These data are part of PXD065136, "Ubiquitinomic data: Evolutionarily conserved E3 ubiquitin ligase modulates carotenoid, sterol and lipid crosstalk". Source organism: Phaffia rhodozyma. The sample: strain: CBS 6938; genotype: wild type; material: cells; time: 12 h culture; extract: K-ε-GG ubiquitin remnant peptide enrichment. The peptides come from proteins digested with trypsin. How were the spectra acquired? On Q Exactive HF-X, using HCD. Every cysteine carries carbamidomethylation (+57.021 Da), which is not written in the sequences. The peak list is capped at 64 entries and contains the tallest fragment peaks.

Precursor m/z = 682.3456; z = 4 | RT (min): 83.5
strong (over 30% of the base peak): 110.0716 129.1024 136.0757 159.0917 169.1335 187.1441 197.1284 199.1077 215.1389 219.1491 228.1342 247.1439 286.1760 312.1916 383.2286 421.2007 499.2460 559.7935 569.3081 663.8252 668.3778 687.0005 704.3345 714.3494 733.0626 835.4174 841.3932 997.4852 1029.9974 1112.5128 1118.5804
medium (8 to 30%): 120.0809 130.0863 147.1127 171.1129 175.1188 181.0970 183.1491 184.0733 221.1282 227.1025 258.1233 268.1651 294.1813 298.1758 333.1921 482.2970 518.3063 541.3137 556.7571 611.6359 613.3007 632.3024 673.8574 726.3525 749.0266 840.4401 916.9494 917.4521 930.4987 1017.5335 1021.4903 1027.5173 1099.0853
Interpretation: VPTLAWPEYK[GG]TTIDGVHNEQWK
Reliability: 99%
Modified residues: a diglycine remnant of ubiquitin on K10; Elemental formula: C125H184N32O37; Precursor mass error: +1.2 ppm; Share of listed intensity explained: 75%; From protein: Sugar transporter (A0A0F7SGX7); Location: 478-499; Protein's organism: Phaffia rhodozyma; Measured neutral mass: 2725.353 Da; Residues the ladder does not order: V1-P2, L4-A5, P7-E8, G15-V16, N18-Q20
Ion assignments:
159.0917  immonium W
714.3494  y(12)++
687.0005  y(16)+++
1029.9974  y(16)++
383.2286  internal-PTLA
569.3081  internal-PTLAW
499.2460  y(8)++
136.0757  immonium Y
187.1441  internal-TL-CO
169.1335  a(2)
841.3932  y(6)
199.1077  internal-PT
197.1284  b(2)
421.2007  y(6)++
215.1389  internal-TL
997.4852  y(8)
704.3345  y(5)
312.1916  internal-PTL
668.3778  b(6)
286.1760  internal-TLA
1112.5128  y(9)
663.8252  y(11)++
110.0716  immonium H
129.1024  y(1)-H2O
835.4174  y(13)++
227.1025  internal-PE
917.4521  y(14)++ 13C
171.1129  internal-PT-CO
333.1921  y(2)
147.1127  y(1)
632.3024  internal-PEYK[GG]
749.0266  y(17)+++
294.1813  internal-PTL-H2O
482.2970  b(5)
613.3007  y(10)++
258.1233  internal-AW
298.1758  b(3)
181.0970  internal-PT-H2O
611.6359  y(14)+++
916.9494  y(14)++
1021.4903  y(16)-NH3++
268.1651  internal-TLA-H2O
556.7571  y(9)++
130.0863  y(1)-NH3